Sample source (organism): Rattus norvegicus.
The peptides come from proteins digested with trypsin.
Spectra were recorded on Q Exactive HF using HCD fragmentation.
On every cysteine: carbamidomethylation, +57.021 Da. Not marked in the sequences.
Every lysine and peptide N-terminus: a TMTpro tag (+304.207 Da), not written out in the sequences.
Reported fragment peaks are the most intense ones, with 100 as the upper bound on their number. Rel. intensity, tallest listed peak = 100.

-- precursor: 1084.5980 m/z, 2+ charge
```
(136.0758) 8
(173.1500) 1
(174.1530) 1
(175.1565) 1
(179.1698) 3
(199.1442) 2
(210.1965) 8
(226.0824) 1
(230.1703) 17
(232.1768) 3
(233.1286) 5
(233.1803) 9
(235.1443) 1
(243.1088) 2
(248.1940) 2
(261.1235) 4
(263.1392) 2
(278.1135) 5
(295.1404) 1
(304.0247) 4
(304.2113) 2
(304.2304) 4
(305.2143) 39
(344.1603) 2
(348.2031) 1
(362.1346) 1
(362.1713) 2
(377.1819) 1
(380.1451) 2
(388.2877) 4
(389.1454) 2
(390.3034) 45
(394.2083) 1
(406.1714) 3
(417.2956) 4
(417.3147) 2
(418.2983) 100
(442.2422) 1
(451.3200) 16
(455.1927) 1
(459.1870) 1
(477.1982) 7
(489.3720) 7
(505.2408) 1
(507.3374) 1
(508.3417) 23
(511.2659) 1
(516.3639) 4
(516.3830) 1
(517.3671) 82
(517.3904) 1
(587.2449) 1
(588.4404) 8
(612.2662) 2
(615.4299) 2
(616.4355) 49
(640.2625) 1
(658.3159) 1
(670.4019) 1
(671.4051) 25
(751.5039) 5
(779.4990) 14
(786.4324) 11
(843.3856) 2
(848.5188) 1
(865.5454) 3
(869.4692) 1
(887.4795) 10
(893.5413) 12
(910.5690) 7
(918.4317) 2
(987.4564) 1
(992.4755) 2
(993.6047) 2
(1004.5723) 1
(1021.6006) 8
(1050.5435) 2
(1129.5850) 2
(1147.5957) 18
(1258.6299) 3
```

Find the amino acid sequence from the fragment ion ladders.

Taking the precursor at m/z 1084.5980 with its charge of 2+, we get a neutral mass of 2167.181 Da.

The y ions, taken from the C-terminus, build up from water plus a proton (19.018):
y1 451.3200: +432.3022 = K(+304.21)
y2 508.3417: +57.0217 = G
y3 671.4051: +163.0634 = Y
y4 786.4324: +115.0273 = D
y5 887.4795: +101.0471 = T
y6 1050.5435: +163.0640 = Y
y7 1147.5957: +97.0522 = P
Final y -> MH+: 1020.59 = a stretch of undetermined residues

The b ions, taken from the N-terminus, build up from a proton (1.007):
b1 418.2983: +417.2910 = L/I with the terminal +304.21
b2 517.3671: +99.0688 = V
b3 616.4355: +99.0684 = V
b4 779.4990: +163.0635 = Y
b5 893.5413: +114.0423 = N
b6 1021.6006: +128.0593 = Q

Spectrum assigned to IVVYNQPYTDYGK (calc. 2167.181 Da). These steps cannot tell L from I.

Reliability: 99%
Identified fragments: imm Y (136.0758), int VV (199.1442), int PY-28 (233.1286), int VY-28 (235.1443), int NQ (243.1088), int PY (261.1235), int VY (263.1392), int YN (278.1135), cleaved tag (305.2143), int PYT-18 (344.1603), int YTD-18 (362.1346), int PYT (362.1713), int VYN (377.1819), int YTD (380.1451), a1 (390.3034), int YNQ (406.1714), b1 (418.2983), y1 (451.3200), int PYTD (477.1982), a2 (489.3720), int VYNQ (505.2408), y2 (508.3417), b2 (517.3671), a3 (588.4404), b3 (616.4355), int PYTDY (640.2625), y3 (671.4051), a4 (751.5039), b4 (779.4990), y4 (786.4324), a5 (865.5454), y5-18 (869.4692), y5 (887.4795), b5 (893.5413), a6 (993.6047), b6-17 (1004.5723), b6 (1021.6006), y6 (1050.5435), y7-18 (1129.5850), y7 (1147.5957), y8-17 (1258.6299)